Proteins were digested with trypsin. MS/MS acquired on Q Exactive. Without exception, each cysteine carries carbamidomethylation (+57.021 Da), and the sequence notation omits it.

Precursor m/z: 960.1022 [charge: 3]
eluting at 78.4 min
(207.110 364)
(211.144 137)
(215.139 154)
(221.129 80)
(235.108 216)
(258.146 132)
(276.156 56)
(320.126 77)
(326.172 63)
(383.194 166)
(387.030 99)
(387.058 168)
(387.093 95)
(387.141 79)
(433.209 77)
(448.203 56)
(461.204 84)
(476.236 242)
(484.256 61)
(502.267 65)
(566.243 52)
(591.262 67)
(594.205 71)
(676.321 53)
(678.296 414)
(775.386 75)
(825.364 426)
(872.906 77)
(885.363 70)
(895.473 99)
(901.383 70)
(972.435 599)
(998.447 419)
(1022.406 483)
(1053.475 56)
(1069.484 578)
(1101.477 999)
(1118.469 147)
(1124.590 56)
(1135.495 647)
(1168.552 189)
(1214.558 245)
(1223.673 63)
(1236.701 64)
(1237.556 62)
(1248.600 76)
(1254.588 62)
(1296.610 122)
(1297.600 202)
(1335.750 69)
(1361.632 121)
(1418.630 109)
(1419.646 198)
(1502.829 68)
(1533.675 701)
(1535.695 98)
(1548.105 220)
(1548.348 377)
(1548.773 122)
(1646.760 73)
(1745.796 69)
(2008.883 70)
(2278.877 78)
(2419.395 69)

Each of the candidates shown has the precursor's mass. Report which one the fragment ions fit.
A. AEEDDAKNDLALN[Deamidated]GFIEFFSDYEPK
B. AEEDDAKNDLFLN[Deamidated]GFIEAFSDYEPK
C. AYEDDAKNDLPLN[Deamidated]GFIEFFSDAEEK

C, that is, AYEDDAKNDLPLN[Deamidated]GFIEFFSDAEEK. The counts of b and y ions that match are 1 for A, 3 for B and 16 for C.

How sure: high, 90%
Fragment annotation: 207.110 (a_2); 211.144 (LP internal); 235.108 (b_2); 258.146 (y_2-18); 276.156 (y_2); 320.126 (N[Deamidated]GF internal); 326.172 (DLP internal); 383.194 (PLN[Deamidated]G internal); 433.209 (LN[Deamidated]GF internal); 476.236 (y_4); 591.262 (y_5); 594.205 (b_5); 678.296 (y_6); 825.364 (y_7); 972.435 (y_8); 1022.406 (b_9); 1101.477 (y_9); 1118.469 (b_10-17); 1135.495 (b_10); 1214.558 (y_10); 1237.556 (b_22^2+); 1361.632 (y_11); 1533.675 (y_13); 1646.760 (y_14)